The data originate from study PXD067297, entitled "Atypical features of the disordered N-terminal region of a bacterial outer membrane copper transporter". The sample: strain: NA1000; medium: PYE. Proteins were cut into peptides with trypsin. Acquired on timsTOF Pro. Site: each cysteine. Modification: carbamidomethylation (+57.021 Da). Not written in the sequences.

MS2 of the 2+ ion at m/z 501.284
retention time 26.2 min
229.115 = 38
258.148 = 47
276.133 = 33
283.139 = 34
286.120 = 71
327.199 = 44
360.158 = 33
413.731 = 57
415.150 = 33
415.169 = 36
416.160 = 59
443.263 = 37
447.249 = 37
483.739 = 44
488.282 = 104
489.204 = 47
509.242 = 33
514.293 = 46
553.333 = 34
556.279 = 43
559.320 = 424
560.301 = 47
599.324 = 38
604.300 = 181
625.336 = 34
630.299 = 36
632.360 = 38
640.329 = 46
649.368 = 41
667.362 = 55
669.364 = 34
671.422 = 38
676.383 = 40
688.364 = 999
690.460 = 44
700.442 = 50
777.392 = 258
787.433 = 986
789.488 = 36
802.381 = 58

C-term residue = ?
R = arginine.

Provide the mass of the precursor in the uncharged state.
1000.553 Da, calculated as (m/z − 1.00728) × 2.

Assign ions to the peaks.
488.28: y4, 559.32: y5, 688.36: y6, 787.43: y7, 514.29: b5

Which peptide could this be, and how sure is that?
TIVEAEALR
Probability: 99%

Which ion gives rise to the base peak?
The signal at m/z 688.364 corresponds to y6, namely the last 6 residues (EAEALR), charge 1+.

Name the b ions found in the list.
b5.

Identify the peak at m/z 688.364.
Ion: y6. m/z: 688.364. Corresponds to the last 6 residues (EAEALR), charge 1+.